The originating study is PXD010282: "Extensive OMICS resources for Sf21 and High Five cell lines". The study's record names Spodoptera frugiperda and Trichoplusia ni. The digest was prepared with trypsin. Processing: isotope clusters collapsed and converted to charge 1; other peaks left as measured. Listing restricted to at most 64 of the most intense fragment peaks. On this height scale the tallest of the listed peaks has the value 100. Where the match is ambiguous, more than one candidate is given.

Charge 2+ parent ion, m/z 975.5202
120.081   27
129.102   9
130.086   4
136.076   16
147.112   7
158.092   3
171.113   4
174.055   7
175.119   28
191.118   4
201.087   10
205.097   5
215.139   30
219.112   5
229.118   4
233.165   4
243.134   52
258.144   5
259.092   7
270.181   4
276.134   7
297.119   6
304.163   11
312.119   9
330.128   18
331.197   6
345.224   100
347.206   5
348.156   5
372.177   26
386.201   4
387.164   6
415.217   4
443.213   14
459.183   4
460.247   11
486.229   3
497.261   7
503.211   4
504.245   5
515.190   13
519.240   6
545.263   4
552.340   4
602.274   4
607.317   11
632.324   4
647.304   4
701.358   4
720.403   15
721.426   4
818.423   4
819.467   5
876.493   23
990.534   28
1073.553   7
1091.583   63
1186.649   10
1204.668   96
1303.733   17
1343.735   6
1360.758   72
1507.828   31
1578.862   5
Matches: {"LEEAFGVLTNGVLFDGLR": 0.99}
Molecular formula: C89H140N22O27
Calculated monoisotopic mass: 1949.0258 Da
Cleavages seen: 15 of 17
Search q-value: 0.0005
Precursor neutral mass: 1949.026 Da
Annotated peaks: immonium F 120.081, y1-NH3 158.092, int GL 171.113, y1 175.119, int AF-CO 191.118, int EA 201.087, int FG 205.097, a2 215.139, int AF 219.112, b2 243.134, int EE 259.092, int GVL 270.181, int AFG 276.134, int FGV 304.163, int EEA-H2O 312.119, int EEA 330.128, y3 345.224, int EAF 348.156, b3 372.177, int LTNG 386.201, a4 415.217, b4 443.213, y4 460.247, y5 607.317, b6 647.304, y6 720.403, y7 819.467, y8 876.493, y9 990.534, y10 1091.583, y11-H2O 1186.649, y11 1204.668, y12 1303.733, y13 1360.758, y14 1507.828, y15 1578.862